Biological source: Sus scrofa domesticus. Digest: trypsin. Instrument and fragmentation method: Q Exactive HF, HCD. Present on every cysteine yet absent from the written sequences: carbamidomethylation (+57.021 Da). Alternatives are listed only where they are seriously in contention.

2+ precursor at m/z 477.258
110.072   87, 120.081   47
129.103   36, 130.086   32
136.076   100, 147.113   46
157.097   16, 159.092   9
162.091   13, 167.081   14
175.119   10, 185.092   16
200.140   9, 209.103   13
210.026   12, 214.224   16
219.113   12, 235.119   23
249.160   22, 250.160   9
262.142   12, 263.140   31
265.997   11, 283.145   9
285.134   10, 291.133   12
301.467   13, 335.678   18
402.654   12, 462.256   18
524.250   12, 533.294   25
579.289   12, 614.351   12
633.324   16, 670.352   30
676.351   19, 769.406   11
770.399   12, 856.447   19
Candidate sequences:
  PSVHASLDK (confidence 99%)
PTMs: none | Share of listed intensity explained: 46% | Cleavages seen: 8 of 8 | Neutral mass: 952.501 Da
Labelled peaks: 110.07 (imm H), 129.10 (y1-H2O), 130.09 (y1-NH3), 147.11 (y1), 157.10 (a2), 167.08 (b2-H2O), 185.09 (b2), 209.10 (int(HA)), 262.14 (y2), 335.68 (y6 2+), 462.26 (y4), 533.29 (y5), 579.29 (b6), 670.35 (y6), 856.45 (y8)